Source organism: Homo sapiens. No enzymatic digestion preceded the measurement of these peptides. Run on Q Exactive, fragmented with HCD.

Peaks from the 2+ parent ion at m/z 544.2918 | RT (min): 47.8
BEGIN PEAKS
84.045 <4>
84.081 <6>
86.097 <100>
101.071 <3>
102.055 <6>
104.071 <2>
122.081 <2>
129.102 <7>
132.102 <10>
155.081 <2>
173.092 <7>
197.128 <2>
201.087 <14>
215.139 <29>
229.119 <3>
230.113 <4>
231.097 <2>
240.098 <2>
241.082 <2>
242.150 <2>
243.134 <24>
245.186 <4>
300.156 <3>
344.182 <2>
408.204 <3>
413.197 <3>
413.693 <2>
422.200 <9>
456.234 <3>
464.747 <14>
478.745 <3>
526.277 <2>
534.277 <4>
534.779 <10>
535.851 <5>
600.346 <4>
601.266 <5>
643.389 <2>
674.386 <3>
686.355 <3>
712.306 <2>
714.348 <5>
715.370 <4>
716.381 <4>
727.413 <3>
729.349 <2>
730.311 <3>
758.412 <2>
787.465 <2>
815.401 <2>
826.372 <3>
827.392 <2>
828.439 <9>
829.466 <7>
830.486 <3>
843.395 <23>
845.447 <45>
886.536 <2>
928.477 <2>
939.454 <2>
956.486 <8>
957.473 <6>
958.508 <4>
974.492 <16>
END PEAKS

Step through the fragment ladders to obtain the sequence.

Taking the precursor at m/z 544.2918 with its charge of 2+, we get a neutral mass of 1086.569 Da.

y series, C-terminal end first, starting from the mass of water plus a proton (19.018):
y1 132.102: +113.084 = L/I
y2 245.186: +113.084 = L/I
y ion 643.389: +398.203 = a gap, not read here
y ion 758.412: +115.023 = D
y ion 845.447: +87.035 = S
y ion 974.492: +129.045 = E
From: last y ion; to: whole peptide (MH+); difference: 113.08 = L/I

b series, N-terminal end first, starting from the mass of a proton (1.007):
b2 243.134: +242.127 = a gap (could be E + L/I, or K + N, in either order)
b ion 729.349: +486.215 = a gap, not read here
b ion 843.395: +114.046 = N
b ion 956.486: +113.091 = L/I
Mass difference, last b ion to MH+ minus H2O: 113.08 = L/I

From b 729.349, y 643.389 and the neutral mass: 284.15 = a gap (could be Q + R, in either order)

What the steps support is LESD[284.15]NLL; they leave the rest open. Each L may be isoleucine.

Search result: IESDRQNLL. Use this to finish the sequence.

284.15: RQ, 284.160 by calculation
The whole peptide comes to 1086.567 Da, against 1086.569 measured.

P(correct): 99%
What each peak is: 86.10 Imm-L/I, 845.45 y7, 215.14 a2, 243.13 b2, 843.40 b7, 974.49 y8, 132.10 y1, 422.20 b7 2+, 956.49 b8, 102.06 Imm-E, 957.47 y8-NH3, 245.19 y2, 84.05 Imm-E-H2O, 478.75 b8 2+, 826.37 b7-NH3, 101.07 Imm-Q, 413.20 b7-H2O 2+, 729.35 b6, 643.39 y5, 758.41 y6, 815.40 a7, 939.45 b8-NH3